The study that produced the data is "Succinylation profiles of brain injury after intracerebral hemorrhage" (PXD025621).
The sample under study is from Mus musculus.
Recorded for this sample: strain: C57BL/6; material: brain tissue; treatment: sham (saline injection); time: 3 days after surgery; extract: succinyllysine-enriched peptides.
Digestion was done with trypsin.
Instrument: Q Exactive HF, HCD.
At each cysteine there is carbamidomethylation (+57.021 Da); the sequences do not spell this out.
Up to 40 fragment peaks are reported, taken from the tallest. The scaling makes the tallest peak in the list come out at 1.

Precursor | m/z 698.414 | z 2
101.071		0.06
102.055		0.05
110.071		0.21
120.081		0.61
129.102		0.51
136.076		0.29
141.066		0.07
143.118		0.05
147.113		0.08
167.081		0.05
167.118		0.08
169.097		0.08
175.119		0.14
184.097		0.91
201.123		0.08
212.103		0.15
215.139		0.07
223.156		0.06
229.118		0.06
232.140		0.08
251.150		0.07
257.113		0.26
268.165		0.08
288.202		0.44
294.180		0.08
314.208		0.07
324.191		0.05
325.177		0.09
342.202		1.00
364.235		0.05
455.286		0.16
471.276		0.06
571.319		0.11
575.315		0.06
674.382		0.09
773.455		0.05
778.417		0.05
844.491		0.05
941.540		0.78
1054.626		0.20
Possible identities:
* LK(succ)LPAVVTADLR [99%]
Modified residues: succinylation on K2; Molecular formula: C63H110N16O19; Calculated mass: 1394.8133 Da; Matched intensity: 47%; Bond coverage: 8 of 11; Neutral mass: 1394.813 Da
Peak identities: 175.119 (y1), 288.202 (y2), 575.315 (y5), 674.382 (y6), 773.455 (y7), 844.491 (y8), 941.540 (y9), 471.276 (y9++), 1054.626 (y10), 342.202 (b2), 455.286 (b3), 324.191 (b2-H2O), 325.177 (b2-NH3), 314.208 (a2), 169.097 (int PA), 201.123 (int VT), 229.118 (int DL), 268.165 (int PAV)